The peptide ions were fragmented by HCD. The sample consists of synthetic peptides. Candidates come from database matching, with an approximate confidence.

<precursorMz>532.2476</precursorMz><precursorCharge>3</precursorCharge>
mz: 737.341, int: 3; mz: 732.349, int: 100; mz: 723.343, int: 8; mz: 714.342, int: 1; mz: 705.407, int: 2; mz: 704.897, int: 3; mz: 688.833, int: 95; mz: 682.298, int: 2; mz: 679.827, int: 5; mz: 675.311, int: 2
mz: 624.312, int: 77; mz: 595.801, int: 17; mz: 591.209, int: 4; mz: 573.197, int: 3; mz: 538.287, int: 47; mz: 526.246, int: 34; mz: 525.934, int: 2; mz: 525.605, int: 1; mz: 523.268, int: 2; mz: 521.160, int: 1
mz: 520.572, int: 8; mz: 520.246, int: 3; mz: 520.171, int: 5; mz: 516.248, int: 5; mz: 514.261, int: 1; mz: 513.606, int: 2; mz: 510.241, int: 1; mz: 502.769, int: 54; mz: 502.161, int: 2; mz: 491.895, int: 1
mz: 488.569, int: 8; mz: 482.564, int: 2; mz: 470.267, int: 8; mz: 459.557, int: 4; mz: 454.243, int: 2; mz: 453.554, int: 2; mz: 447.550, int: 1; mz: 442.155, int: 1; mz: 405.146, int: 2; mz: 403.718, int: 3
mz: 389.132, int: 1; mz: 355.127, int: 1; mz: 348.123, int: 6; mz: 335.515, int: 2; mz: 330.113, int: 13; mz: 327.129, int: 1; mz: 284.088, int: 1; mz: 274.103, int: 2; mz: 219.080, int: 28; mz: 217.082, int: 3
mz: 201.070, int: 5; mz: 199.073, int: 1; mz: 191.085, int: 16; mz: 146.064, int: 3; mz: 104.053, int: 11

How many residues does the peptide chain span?
15 amino acid residues.

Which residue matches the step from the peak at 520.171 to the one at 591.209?
Measured gap 71.038 versus residue mass 71.037: a match to alanine (A).

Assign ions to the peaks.
- immonium M, 104.053
- a2, 191.085
- internal SE-H2O, 199.073
- b2-H2O, 201.070
- internal SE, 217.082
- b2, 219.080
- internal SEG, 274.103
- b3-H2O, 330.113
- b3, 348.123
- internal SEGD, 389.132
- y7 2+, 403.718
- b4, 405.146
- y8 2+, 454.243
- y13 3+, 459.557
- y14 3+, 488.569
- b5-H2O, 502.161
- y9 2+, 502.769
- b5, 520.171
- parent-H2O 3+, 526.246
- y10 2+, 538.287
- b6-H2O, 573.197
- b6, 591.209
- y11 2+, 595.801
- y12 2+, 624.312
- y13-H2O 2+, 679.827
- y13 2+, 688.833
- y14-H2O 2+, 723.343
- y14 2+, 732.349

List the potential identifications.
1) MSEGDAPTPFSRGSR: confident